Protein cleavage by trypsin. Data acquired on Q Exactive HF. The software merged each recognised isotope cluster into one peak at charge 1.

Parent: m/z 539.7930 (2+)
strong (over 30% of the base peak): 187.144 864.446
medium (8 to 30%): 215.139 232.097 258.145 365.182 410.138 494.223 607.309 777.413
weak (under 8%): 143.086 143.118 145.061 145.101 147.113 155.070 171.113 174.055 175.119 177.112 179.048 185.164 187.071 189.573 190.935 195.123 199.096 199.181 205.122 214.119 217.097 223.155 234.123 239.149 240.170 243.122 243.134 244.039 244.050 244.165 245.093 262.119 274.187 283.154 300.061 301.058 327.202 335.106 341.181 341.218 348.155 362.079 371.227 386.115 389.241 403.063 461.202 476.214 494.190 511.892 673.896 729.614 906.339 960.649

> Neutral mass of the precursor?
Using (m/z − 1.00728) × 2, the mass is 1077.571 Da.

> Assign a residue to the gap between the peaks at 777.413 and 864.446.
Between the peaks lies a gap of 87.033, matching serine (S), for which the residue mass is 87.032.

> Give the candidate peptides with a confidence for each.
TLSGLLEW[+31.9898]K
Confidence: highly likely

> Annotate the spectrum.
143.12 -> int. GL-CO; 145.06 -> int. SG; 147.11 -> y1; 171.11 -> int. GL; 187.14 -> a2; 215.14 -> b2; 243.13 -> int. LE; 258.15 -> int. LSG; 341.18 -> b4-H2O; 348.16 -> y2-NH3; 365.18 -> y2; 371.23 -> int. LSGL; 461.20 -> int. LEW[+31.9898]; 476.21 -> y3-H2O; 494.22 -> y3; 607.31 -> y4; 777.41 -> y6; 864.45 -> y7

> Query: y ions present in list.
y1, y2, y3, y4, y6 and y7.

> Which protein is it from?
Heterogeneous nuclear ribonucleoprotein L-like (Hnrnpll, Q921F4), residues 545 to 553.

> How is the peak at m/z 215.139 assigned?
What appears at m/z 215.139 is b2, namely the first 2 residues (TL), charge 1+.

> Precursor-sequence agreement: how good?
theoretical_mz=539.7926; error=+0.8 ppm.